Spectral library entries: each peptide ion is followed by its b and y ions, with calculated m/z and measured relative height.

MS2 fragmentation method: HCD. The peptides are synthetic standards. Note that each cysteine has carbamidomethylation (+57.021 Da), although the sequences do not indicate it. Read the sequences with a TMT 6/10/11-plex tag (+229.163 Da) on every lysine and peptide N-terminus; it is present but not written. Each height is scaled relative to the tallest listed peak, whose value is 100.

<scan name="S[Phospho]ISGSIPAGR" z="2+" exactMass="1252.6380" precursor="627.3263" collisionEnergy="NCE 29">
<mass>175.119 232.140 303.178 397.169 400.230 510.253 513.314 597.285 600.346 654.306 657.368 741.338 744.400 854.422 857.484 1022.512 1079.534</mass>
<I>43 10 5 56 100 5 17 6 12 8 38 7 52 13 43 3 6</I>
<annotation>"y(1)" "y(2)" "y(3)" "b(1)" "y(4)" "b(2)" "y(5)" "b(3)" "y(6)" "b(4)" "y(7)" "b(5)" "y(8)" "b(6)" "y(9)" "b(8)" "b(9)"</annotation>
</scan>

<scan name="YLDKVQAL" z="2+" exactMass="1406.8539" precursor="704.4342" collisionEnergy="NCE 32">
<mass>132.102 203.139 331.198 393.234 489.805 506.318 539.339 603.368 621.345 638.887 787.524 902.551 978.602 1015.635 1077.671</mass>
<I>3 1 2 28 24 10 41 100 44 59 22 7 1 9 3</I>
<annotation>"y(1)" "y(2)" "y(3)" "b(1)" "b(4)++" "b(2)" "b(5)++" "b(6)++" "b(3)" "b(7)++" "y(5)" "y(6)" "b(4)" "y(7)" "b(5)"</annotation>
</scan>

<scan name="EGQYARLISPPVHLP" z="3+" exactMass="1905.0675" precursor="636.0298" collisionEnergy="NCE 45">
<mass>116.071 229.155 359.213 416.234 467.751 524.293 544.293 580.835 624.351 659.388 672.877 707.356 721.404 770.938 778.393 1047.578 1160.662 1247.695</mass>
<I>19 7 10 2 29 13 10 20 100 5 25 7 52 9 5 3 2 7</I>
<annotation>"y(1)" "y(2)" "b(1)" "b(2)" "b(6)++" "b(7)++" "b(3)" "b(8)++" "b(9)++" "y(6)" "b(10)++" "b(4)" "b(11)++" "b(12)++" "b(5)" "b(7)" "b(8)" "b(9)"</annotation>
</scan>

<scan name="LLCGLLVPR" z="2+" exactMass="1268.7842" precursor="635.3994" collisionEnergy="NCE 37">
<mass>175.119 272.172 343.254 371.240 456.338 484.324 597.408 616.369 654.430 673.390 786.474 814.460 899.559 927.544 998.627</mass>
<I>25 53 57 10 25 6 4 12 21 44 97 41 100 68 40</I>
<annotation>"y(1)" "y(2)" "b(1)" "y(3)" "b(2)" "y(4)" "y(5)" "b(3)" "y(6)" "b(4)" "b(5)" "y(7)" "b(6)" "y(8)" "b(7)"</annotation>
</scan>

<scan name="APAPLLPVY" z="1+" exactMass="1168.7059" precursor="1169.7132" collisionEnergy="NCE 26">
<mass>301.207 378.202 398.260 469.297 491.286 679.434 701.423 792.518 869.513 889.571 988.639</mass>
<I>7 6 1 17 2 26 9 100 19 1 11</I>
<annotation>"b(1)" "y(3)" "b(2)" "b(3)" "y(4)" "b(5)" "y(6)" "b(6)" "y(8)" "b(7)" "b(8)"</annotation>
</scan>

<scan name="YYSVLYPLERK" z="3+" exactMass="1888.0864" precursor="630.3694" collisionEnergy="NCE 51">
<mass>266.692 376.276 393.234 436.282 532.377 556.297 643.329 661.419 742.397 774.503 855.481 871.556 1034.620 1147.704 1333.804</mass>
<I>4 37 60 3 6 51 100 1 34 1 16 10 4 3 2</I>
<annotation>"y(2)++" "y(1)" "b(1)" "y(5)++" "y(2)" "b(2)" "b(3)" "y(3)" "b(4)" "y(4)" "b(5)" "y(5)" "y(6)" "y(7)" "y(9)"</annotation>
</scan>

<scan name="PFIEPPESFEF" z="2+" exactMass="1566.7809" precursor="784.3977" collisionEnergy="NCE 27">
<mass>166.086 295.129 442.197 587.375 716.418 813.471 852.377 1039.566 1126.598 1273.667</mass>
<I>7 5 2 12 100 8 23 23 21 15</I>
<annotation>"y(1)" "y(2)" "y(3)" "b(3)" "b(4)" "b(5)" "y(7)" "b(7)" "b(8)" "b(9)"</annotation>
</scan>